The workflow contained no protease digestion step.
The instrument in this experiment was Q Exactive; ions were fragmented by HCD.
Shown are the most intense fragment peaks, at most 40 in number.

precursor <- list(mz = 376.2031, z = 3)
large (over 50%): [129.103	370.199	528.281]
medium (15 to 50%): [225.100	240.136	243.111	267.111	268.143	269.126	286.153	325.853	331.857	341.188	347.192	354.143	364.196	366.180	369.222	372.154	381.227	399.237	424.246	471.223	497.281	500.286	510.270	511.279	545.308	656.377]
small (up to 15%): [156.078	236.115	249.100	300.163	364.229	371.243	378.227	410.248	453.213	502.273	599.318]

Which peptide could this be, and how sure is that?
* ERIEKVEHS (confident)

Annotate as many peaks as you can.
y2-H2O+ = 225.100; y4++ = 236.115; y2+ = 243.111; int EH-H2O = 249.100; int EH = 267.111; b2-H2O+ = 268.143; b2-NH3+ = 269.126; b2+ = 286.153; y5++ = 300.163; y3-H2O+ = 354.143; int VEH = 366.180; b6-H2O++ = 369.222; p-H2O+++ = 370.199; a3+ = 371.243; y3+ = 372.154; b6++ = 378.227; b3-H2O+ = 381.227; b3+ = 399.237; y4-H2O+ = 453.213; y4+ = 471.223; a4+ = 500.286; b8-H2O++ = 502.273; b4-H2O+ = 510.270; b8++ = 511.279; b4+ = 528.281; y5+ = 599.318; b5+ = 656.377

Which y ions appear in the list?
y2, y3, y4 and y5.

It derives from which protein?
Beta-2-microglobulin (B2M, P61769), residues 64 to 72.

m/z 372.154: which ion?
Peak m/z 372.154 -> y3+: the last 3 residues (EHS), charge 1+.